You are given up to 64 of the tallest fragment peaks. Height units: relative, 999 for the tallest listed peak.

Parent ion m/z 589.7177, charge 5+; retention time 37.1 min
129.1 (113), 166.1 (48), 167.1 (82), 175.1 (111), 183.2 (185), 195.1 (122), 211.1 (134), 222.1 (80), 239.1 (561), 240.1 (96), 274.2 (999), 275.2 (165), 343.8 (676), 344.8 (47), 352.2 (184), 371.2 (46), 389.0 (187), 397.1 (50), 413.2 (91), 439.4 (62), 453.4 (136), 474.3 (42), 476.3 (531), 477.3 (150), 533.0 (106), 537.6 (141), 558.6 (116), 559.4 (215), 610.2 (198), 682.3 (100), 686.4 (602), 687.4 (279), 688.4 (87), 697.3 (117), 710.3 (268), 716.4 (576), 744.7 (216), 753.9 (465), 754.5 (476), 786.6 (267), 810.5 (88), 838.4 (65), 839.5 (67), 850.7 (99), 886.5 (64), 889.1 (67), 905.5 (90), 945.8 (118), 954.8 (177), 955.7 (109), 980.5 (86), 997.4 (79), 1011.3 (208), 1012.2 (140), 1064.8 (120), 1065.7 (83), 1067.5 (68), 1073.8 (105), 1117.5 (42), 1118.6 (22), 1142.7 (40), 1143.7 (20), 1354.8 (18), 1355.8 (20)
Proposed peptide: THLSLSHEPDKKGVPRDFTLPISDVR
Confidence: very high, 99%
Close rivals: n/a
Theoretical neutral mass: 2943.5567 Da
Precursor mass error: -1.5 ppm
Explained intensity: 60%
Cleavages seen: 14 of 25
Order not fixed by the main ion series: T1-H2, L5-H7, P9-D10, G13-T19, P21-I22
Marked peaks: y1 175.1, y3^2+ 195.1, a2 211.1, b2 239.1, y2 274.2, y6^2+ 343.8, b3 352.2, y3-18 371.2, b7^2+ 389.0, b4 439.4, b8^2+ 453.4, y4 476.3, y4 isotope 477.3, b10^2+ 559.4, y16^3+ 610.2, y6 686.4, b13^2+ or b19^3+ 716.4, b20^3+ 753.9, y14^2+ 786.6, y15^2+ 850.7, b8 905.5, b19-18^2+ 1064.8, b19^2+ 1073.8, b10 1117.5, b10 isotope 1118.6, b12-18 1355.8

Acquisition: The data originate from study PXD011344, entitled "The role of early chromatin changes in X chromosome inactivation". The sample is from Mus musculus. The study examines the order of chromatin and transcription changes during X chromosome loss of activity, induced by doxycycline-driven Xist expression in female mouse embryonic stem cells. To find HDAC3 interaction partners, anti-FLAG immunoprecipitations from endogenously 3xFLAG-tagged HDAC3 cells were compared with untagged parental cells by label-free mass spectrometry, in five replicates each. The sample: strain: TX1072 female embryonic stem cell line or derived clone; material: embryonic stem cell nuclear extract; extract: anti-FLAG immunoprecipitation, on-bead digest. The proteins had been digested by trypsin. Instrument: Orbitrap Fusion, HCD. Fragment masses are of low resolution, good to about 0.5 m/z.